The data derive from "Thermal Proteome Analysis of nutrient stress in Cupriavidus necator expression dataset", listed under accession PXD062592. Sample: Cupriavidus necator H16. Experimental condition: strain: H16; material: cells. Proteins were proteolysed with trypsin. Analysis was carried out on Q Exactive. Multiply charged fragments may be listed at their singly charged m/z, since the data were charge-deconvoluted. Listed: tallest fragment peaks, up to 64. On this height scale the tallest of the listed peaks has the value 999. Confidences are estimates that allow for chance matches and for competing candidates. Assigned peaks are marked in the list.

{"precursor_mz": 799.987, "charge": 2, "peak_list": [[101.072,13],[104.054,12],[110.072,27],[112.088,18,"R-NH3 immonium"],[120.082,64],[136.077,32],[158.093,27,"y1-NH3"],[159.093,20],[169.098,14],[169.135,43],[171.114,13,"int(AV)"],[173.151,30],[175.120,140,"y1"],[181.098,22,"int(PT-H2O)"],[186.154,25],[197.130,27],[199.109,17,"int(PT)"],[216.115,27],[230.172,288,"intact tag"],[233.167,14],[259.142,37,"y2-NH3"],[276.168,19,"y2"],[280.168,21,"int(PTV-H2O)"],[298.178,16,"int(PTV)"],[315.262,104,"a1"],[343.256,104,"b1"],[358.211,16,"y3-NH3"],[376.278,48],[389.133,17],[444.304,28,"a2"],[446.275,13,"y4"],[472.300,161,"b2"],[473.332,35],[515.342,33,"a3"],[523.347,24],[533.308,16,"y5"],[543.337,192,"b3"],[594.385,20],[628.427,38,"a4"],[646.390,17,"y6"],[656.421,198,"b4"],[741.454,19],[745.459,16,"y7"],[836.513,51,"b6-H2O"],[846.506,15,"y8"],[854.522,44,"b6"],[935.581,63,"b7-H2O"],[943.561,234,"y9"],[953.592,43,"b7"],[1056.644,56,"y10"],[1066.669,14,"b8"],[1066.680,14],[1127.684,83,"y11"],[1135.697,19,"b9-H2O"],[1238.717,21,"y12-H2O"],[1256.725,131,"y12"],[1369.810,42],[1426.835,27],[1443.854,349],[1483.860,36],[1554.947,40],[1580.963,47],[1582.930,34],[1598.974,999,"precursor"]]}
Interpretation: [TMT6plex]-IEALPTVLSAVTR, 0.99
PTMs: a TMT 6/10/11-plex tag on the N-terminus
Chemical formula: C69[13C]4H128N17[15N]O21
Intensity explained: 75%
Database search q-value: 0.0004
Measured neutral mass: 1597.959 Da
Order taken from the database: A10-V11